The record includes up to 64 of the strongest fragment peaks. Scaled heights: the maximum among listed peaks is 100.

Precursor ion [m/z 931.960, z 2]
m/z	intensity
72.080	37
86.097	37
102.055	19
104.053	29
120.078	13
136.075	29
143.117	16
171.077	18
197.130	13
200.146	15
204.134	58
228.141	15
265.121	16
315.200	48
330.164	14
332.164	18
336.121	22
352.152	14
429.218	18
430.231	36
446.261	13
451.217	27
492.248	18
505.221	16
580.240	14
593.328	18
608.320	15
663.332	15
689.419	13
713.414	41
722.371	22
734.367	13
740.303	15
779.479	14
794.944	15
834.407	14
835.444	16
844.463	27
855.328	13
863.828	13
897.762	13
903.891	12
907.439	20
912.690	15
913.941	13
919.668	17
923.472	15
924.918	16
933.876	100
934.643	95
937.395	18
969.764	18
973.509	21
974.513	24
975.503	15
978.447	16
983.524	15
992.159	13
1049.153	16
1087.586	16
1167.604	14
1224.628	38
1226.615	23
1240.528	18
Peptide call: VSYTSTGGGAFLEFLEGK (prob. 0.99)
Formula: C85H127N19O28 | Calculated monoisotopic mass: 1861.9098 Da | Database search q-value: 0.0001 | Species: Methylotuvimicrobium alcaliphilum | Measured neutral mass: 1861.905 Da
Identified fragments:
  72.080 imm V
  86.097 imm L/I
  102.055 imm E
  136.075 imm Y
  204.134 y2
  332.164 b3-18
  352.152 internal SYT
  446.261 y4
  451.217 b4
  593.328 y5
  663.332 y13^2+
  722.371 y6
  1167.604 y11
  1224.628 y12
Likely co-fragmented peptide: GTGNFGYNAATGEYGDMIEMGILDPAK [z=3] - y3 315.200, y4 430.231, y7 713.414, y8 844.463, b13 1240.528

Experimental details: Species: Methylotuvimicrobium alcaliphilum 20Z. Protein digestion was performed with trypsin. Recorded on 6550 iFunnel Q-TOF LC/MS.